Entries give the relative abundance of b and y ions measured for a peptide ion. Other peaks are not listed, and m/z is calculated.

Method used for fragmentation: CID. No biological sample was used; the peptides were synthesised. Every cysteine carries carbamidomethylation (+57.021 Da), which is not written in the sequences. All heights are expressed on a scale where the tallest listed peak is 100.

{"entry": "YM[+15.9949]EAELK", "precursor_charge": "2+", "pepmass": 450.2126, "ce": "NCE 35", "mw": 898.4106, "data": [[753.312,7,"b6"],[736.355,19,"y6"],[640.228,36,"b5"],[589.319,100,"y5"],[511.186,5,"b4"],[460.277,12,"y4"],[440.149,9,"b3"],[389.239,4,"y3"],[368.681,6,"y6++"],[311.106,22,"b2"],[295.163,1,"y5++"],[260.197,53,"y2"],[147.113,8,"y1"]]}

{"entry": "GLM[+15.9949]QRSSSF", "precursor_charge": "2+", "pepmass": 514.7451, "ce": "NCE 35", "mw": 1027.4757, "data": [[863.404,29,"b8"],[858.377,22,"y7"],[776.372,44,"b7"],[711.342,32,"y6"],[689.340,15,"b6"],[602.308,26,"b5"],[583.283,15,"y5"],[486.234,4,"y8++"],[446.207,4,"b4"],[432.206,40,"b8++"],[429.692,100,"y7++"],[427.182,10,"y4"],[388.690,2,"b7++"],[356.175,1,"y6++"],[345.174,1,"b6++"],[340.150,4,"y3"],[318.148,10,"b3"],[301.658,1,"b5++"],[292.145,1,"y5++"],[253.118,33,"y2"],[171.113,4,"b2"],[166.086,16,"y1"]]}

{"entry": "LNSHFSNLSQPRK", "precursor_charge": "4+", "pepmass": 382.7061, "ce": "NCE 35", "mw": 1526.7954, "data": [[1000.485,1,"b9"],[913.453,1,"b8"],[842.484,1,"y7"],[800.369,1,"b7"],[728.441,1,"y6"],[691.352,1,"b12++"],[615.357,1,"y5"],[613.302,1,"b11++"],[607.325,1,"y10++"],[599.294,1,"b5"],[528.325,2,"y4"],[500.746,2,"b9++"],[472.244,100,"y12+++"],[465.262,2,"y8++"],[457.230,23,"b8++"],[452.225,3,"b4"],[434.230,37,"y11+++"],[421.746,3,"y7++"],[405.219,5,"y10+++"],[400.688,7,"b7++"],[400.267,7,"y3"],[359.533,3,"y9+++"],[315.166,1,"b3"],[308.182,2,"y5++"],[303.214,1,"y2"],[300.150,1,"b5++"],[281.500,1,"y7+++"],[243.485,2,"y6+++"],[228.134,8,"b2"],[176.780,1,"y4+++"],[152.111,1,"y2++"],[147.113,1,"y1"]]}

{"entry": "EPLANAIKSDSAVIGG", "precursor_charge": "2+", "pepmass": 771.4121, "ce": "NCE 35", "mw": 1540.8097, "data": [[1412.774,1,"y15"],[1409.763,1,"b14"],[1315.722,2,"y14"],[1296.679,30,"b13"],[1202.638,5,"y13"],[1197.611,9,"b12"],[1131.600,7,"y12"],[1126.574,2,"b11"],[1039.542,7,"b10"],[1017.557,7,"y11"],[946.520,12,"y10"],[924.515,4,"b9"],[837.483,5,"b8"],[833.436,20,"y9"],[733.896,27,"b15++"],[709.388,33,"b7"],[705.385,100,"b14++"],[705.341,100,"y8"],[658.364,11,"y14++"],[648.843,69,"b13++"],[618.309,3,"y7"],[599.309,12,"b12++"],[596.304,8,"b6"],[566.304,1,"y12++"],[563.791,3,"b11++"],[525.267,6,"b5"],[520.275,3,"b10++"],[509.282,5,"y11++"],[503.282,1,"y6"],[419.245,1,"b8++"],[417.222,1,"y9++"],[416.250,2,"y5"],[411.224,4,"b4"],[345.213,4,"y4"],[340.187,2,"b3"],[246.145,12,"y3"],[227.103,1,"b2"]]}